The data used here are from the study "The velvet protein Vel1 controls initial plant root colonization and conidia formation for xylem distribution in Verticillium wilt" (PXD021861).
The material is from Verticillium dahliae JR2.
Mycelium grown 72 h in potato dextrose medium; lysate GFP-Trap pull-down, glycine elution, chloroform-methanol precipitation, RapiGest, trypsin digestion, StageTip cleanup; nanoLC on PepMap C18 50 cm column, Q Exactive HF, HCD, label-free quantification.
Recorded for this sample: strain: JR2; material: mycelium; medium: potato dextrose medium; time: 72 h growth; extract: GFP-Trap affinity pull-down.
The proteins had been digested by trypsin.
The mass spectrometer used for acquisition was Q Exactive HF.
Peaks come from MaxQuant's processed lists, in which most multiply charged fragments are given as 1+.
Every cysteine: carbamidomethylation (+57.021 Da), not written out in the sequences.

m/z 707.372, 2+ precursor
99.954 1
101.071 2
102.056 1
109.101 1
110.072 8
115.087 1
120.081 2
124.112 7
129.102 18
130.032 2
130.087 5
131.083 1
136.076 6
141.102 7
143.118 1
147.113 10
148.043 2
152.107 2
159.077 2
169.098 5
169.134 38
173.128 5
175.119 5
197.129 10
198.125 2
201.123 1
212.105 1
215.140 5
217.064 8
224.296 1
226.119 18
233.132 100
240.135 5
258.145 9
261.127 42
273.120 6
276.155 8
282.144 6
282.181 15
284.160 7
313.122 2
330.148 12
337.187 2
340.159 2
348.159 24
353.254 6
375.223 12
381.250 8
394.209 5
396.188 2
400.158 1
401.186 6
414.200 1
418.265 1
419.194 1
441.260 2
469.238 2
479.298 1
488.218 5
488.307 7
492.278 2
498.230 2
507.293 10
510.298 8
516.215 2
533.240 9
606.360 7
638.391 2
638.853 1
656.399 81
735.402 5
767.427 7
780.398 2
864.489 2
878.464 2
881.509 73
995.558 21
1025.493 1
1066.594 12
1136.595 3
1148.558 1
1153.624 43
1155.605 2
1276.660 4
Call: M[Oxidation]ISANPQPALVEK
Est. probability: 99%
Calculated mass: 1412.7334 Da; Explained intensity: 80%; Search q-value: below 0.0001; Neutral mass: 1412.729 Da; Residues whose order the peaks leave open: M1-I2, P6-Q7, P8-A9
Annotation:
101.071	imm(Q)
102.056	imm(E)
129.102	y1-H2O
130.087	y1-NH3
131.083	internal SA-CO
141.102	internal PA-CO
147.113	y1
159.077	internal SA
169.098	internal PA
173.128	internal IS-CO
197.129	b2-CH4SO
198.125	internal PQ-CO
201.123	internal IS
212.105	internal NP
226.119	internal PQ
233.132	a2
258.145	y2-H2O
261.127	b2
273.120	internal SAN
276.155	y2
282.181	internal PAL
284.160	b3-CH4SO
330.148	b3-H2O
340.159	internal NPQ
348.159	b3
375.223	y3
381.250	internal PALV
394.209	internal PQPA
401.186	b4-H2O
419.194	b4
441.260	y8^2
469.238	b5-CH4SO
488.307	y4
507.293	internal PQPAL
516.215	b5-NH3
533.240	b5
606.360	internal PQPALV
638.391	y6-H2O
656.399	y6
767.427	y7-NH3
864.489	y8-NH3
881.509	y8
995.558	y9
1066.594	y10
1136.595	y11-NH3
1153.624	y11